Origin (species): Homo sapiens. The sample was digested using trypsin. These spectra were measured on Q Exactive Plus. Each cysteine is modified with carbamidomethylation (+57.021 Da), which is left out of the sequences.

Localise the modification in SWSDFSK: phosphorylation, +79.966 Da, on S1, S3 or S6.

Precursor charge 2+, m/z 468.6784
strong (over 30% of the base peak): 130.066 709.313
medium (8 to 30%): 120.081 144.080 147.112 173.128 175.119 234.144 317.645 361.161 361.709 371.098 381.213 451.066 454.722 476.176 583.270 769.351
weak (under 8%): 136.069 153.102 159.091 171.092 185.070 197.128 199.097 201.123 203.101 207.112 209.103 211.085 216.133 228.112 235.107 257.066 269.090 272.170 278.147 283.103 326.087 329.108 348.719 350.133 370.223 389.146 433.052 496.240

On the basis of y5 at 583.270 and y6 at 769.351, the site that fits is S1, not S3. Judged by y3 at 381.213, y5 at 583.270 and y6 at 769.351, the fit is to S1 and not to S6. Site assignment: S1 (S[Phospho]WSDFSK).

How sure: confident, 99%
Interpreted peaks:
147.11: y1
234.14: y2
381.21: y3
496.24: y4
583.27: y5
769.35: y6
216.13: y2-H2O
326.09: a2
350.13: int. SDF
389.15: int. WSD
120.08: F immonium
159.09: W immonium